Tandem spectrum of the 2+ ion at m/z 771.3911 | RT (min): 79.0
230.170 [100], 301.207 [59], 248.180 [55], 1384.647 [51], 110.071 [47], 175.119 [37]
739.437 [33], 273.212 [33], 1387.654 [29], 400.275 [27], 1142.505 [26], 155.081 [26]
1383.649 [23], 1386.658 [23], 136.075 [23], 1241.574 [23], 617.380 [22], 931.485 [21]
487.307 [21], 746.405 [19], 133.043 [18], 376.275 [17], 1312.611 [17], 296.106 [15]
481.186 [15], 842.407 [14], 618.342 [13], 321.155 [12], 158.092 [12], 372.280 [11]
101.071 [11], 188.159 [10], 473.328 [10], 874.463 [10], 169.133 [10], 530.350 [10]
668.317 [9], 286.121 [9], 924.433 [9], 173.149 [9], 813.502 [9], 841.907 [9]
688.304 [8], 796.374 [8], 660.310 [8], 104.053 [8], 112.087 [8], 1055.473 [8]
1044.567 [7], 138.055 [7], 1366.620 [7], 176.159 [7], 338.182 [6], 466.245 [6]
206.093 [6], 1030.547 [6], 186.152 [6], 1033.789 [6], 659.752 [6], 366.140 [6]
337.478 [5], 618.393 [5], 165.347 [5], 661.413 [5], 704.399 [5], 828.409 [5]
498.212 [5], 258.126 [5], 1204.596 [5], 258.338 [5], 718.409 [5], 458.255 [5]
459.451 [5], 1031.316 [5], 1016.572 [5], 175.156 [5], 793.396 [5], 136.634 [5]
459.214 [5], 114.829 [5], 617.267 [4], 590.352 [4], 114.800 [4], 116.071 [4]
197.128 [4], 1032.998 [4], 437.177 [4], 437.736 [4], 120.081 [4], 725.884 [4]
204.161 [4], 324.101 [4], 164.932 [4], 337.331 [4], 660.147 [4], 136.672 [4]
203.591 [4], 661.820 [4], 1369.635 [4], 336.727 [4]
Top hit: [+229.1629]-AVSMQQGLC[+57.0215]YR (0.99)
Chemical formula: C62[13C]4H109N18[15N]O19S2
Matched intensity: 46%
Cleavages seen: 10 of 10
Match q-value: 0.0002
Order taken from the database: none
Fragment ions: 101.071 [imm Q], 104.053 [imm M], 112.087 [imm R-NH3], 133.043 [imm C(cam)], 136.075 [imm Y], 158.092 [y1-NH3], 175.119 [y1], 230.170 [cleaved tag], 273.212 [a1], 301.207 [b1], 321.155 [y2-NH3], 338.182 [y2], 372.280 [a2], 400.275 [b2], 481.186 [y3-NH3], 487.307 [b3], 498.212 [y3], 590.352 [a4], 618.342 [b4], 668.317 [y5], 718.409 [a5], 746.405 [b5], 796.374 [y6], 874.463 [b6], 924.433 [y7], 931.485 [b7], 1016.572 [a8], 1044.567 [b8], 1055.473 [y8], 1142.505 [y9], 1204.596 [b9], 1241.574 [y10]

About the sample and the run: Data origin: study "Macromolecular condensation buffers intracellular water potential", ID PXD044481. The sample is from Mus musculus. Sample details: material: primary lung fibroblasts; tmt channels: control, hypoosmotic, hyperosmotic, low temperature, high temperature (duplicates) mixed in one run. Proteins were digested with trypsin. Instrument and fragmentation method: Q Exactive, HCD.